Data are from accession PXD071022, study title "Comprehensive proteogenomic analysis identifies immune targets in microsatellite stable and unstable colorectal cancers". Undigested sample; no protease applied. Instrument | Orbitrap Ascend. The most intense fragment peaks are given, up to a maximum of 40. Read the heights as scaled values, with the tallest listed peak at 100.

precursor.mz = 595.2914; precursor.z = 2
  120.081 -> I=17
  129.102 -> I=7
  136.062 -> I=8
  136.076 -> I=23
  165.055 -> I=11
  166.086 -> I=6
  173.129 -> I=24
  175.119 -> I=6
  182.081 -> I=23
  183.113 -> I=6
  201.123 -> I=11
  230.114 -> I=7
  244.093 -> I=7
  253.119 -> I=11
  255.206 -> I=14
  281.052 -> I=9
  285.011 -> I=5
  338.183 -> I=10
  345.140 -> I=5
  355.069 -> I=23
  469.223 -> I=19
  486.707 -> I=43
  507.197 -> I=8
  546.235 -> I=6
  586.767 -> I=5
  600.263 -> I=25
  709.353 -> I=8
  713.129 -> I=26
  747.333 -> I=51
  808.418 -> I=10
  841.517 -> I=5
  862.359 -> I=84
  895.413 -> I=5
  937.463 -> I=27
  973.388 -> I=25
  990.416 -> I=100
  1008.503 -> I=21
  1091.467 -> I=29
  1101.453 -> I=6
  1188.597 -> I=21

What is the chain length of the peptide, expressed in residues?
Length: 10 residues.

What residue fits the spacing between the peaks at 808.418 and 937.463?
The peaks are 129.045 apart, matching glutamate (E) with residue mass 129.043.

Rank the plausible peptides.
LSIEHEVEAY, 99%

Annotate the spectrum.
m/z 182.081: y(1)
m/z 253.119: y(2)
m/z 747.333: y(6)
m/z 201.123: b(2)
m/z 709.353: b(6)
m/z 808.418: b(7)
m/z 937.463: b(8)
m/z 1008.503: b(9)
m/z 183.113: b(2)-H2O
m/z 173.129: a(2)
m/z 136.076: imm(Y)
Looks chimeric with: VTQDFMMYR [z=2] - y(1) 175.119, y(2) 338.183, y(3) 469.223, y(4) 600.263, y(6) 862.359, y(7) 990.416, y(8) 1091.467